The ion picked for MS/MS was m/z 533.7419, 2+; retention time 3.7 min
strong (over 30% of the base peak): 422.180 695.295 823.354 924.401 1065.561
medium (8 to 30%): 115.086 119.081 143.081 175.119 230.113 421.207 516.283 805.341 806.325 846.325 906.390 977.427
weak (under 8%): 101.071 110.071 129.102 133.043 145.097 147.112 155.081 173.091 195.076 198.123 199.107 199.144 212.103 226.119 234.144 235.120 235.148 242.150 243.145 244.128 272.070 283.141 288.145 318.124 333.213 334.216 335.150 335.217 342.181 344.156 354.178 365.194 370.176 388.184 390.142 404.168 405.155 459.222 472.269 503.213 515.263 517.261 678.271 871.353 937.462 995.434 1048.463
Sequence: AATQC(+57.02)LSC(+57.02)R
ID confidence: firm, 99%
Modifications: carbamidomethylation on C5 and carbamidomethylation on C8
Theoretical neutral mass: 1065.4695 Da
Error: -0.3 ppm
Backbone bonds with an ion: 7 of 8
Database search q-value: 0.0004
Residues whose order the peaks leave open: C5-L6
Peak labels:
  175.119 y1
  335.150 y2
  422.180 y3
  695.295 y5
  823.354 y6
  924.401 y7
  995.434 y8
  143.081 b2
  244.128 b3
  318.124 y2-NH3
  404.168 y3-H2O
  405.155 y3-NH3
  678.271 y5-NH3
  805.341 y6-H2O
  806.325 y6-NH3
  906.390 y7-H2O
  977.427 y8-H2O
  226.119 b3-H2O
  354.178 b4-H2O
  115.086 a2
  145.097 AT-CO internal
  155.081 AT-H2O internal
  173.091 AT internal
  212.103 TQ-H2O internal
  230.113 TQ internal
  390.142 TQC(+57.02) internal
  101.071 Q immonium
  133.043 C(cam) immonium

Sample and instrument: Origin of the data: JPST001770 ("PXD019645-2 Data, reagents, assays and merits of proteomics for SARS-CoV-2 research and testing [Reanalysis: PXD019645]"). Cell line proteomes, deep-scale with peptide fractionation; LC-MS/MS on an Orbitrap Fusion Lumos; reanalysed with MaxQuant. Peptides were generated by digestion with trypsin. MS/MS acquired on Orbitrap Fusion Lumos.